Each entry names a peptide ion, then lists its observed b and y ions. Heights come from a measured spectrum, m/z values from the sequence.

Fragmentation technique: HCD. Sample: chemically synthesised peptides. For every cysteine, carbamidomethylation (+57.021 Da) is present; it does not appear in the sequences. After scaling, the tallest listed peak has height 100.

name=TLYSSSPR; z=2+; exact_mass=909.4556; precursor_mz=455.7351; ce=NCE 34
 mass/charge    intensity   Annotation
     175.119         3.00           y1
     215.139        18.99           b2
     272.172         4.00           y2
     359.204         3.00           y3
     446.236        12.00           y4
     533.268        40.99           y5
     696.331       100.00           y6
     809.415         3.00           y7

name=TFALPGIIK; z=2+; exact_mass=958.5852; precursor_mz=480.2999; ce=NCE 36
 mass/charge    intensity   Annotation
     147.113         9.00           y1
     249.123        46.00           b2
     260.197        22.00           y2
     264.181         2.00         y5^2
     320.160        18.01           b3
     373.281         4.00           y3
     430.302         6.00           y4
     527.355       100.00           y5
     640.439        13.00           y6
     711.476        29.00           y7
     858.545         2.00           y8

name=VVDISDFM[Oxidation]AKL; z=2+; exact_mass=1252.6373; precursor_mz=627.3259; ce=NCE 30
 mass/charge    intensity   Annotation
     199.144        60.99           b2
     260.197         8.00           y2
     314.171        75.00           b3
     331.234         6.00           y3
     427.255         3.00           b4
     470.744         2.00         y8^2
     478.269         7.00           y4
     514.287         2.00           b5
     625.338        13.00           y5
     740.365        13.00           y6
     827.397        62.99           y7
     940.481        21.00           y8
    1055.508       100.00           y9
    1154.576        11.00          y10

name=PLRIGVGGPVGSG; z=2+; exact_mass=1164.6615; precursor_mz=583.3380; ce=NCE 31
 mass/charge    intensity   Annotation
     163.071        21.00           y2
     211.144         6.00           b2
     220.093        18.01           y3
     367.245        17.00           b3
     375.735        25.00         b8^2
     416.214        16.00           y5
     424.261        54.00         b9^2
     473.235         8.00           y6
     473.795        37.01        b10^2
     480.329         6.00           b4
     502.306        16.00        b11^2
     530.257         7.00           y7
     537.351         7.00           b5
     545.822        13.00        b12^2
     636.419        29.00           b6
     686.347         3.00           y9
     693.441        16.00           b7
     750.462       100.00           b8
     799.431         4.00          y10
     946.583        43.99          b10
     955.532        12.00          y11
    1003.605        18.99          b11
    1068.616         3.00          y12

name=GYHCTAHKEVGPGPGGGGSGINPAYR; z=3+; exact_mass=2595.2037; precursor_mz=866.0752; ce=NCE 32
 mass/charge    intensity   Annotation
     175.119        21.00           y1
     338.182         8.00           y2
     358.151        54.00           b3
     409.219         6.00           y3
     478.214        10.00         b8^2
     506.272        41.99           y4
     518.182        13.00           b4
     542.735        16.00         b9^2
     592.269        14.00        b10^2
     601.799        81.01        y13^2
     619.229        10.00           b5
     620.315        21.00           y5
     620.780        18.99        b11^2
     630.310        15.00        y14^2
     669.306         9.00        b12^2
     678.836       100.00        y15^2
     690.266        15.00           b6
     697.817        27.00        b13^2
     707.347        45.00        y16^2
     733.399         7.00           y6
     756.881         7.00        y17^2
     790.421        22.00           y7
     803.365         6.00        b16^2
     827.325        27.00           b7
     877.453        22.00           y8
     885.450        17.00        y19^2
     934.474        24.00           y9
     953.980        18.99        y20^2
     955.420        15.00           b8
     989.498        10.00        y21^2
     991.496        37.99          y10
    1040.022        18.99        y22^2
    1045.977         5.00        b22^2
    1048.517        41.99          y11
    1084.463        17.00           b9
    1105.538        41.99          y12
    1120.037        30.00        y23^2
    1183.531        20.00          b10
    1202.591        62.01          y13
    1240.553        27.00          b11
    1259.613        33.01          y14
    1356.666        29.00          y15
    1394.627         7.00          b13
    1413.687        40.99          y16
    1512.755         9.00          y17
    1641.798         6.00          y18

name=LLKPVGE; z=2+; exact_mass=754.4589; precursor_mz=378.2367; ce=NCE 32
 mass/charge    intensity   Annotation
     148.060        17.00           y1
     205.082        14.00           y2
     227.175         5.00           b2
     304.150         7.00           y3
     401.203       100.00           y4
     452.323         2.00           b4
     529.298        62.99           y5
     551.392         2.00           b5
     608.413         1.00           b6
     642.382        17.00           y6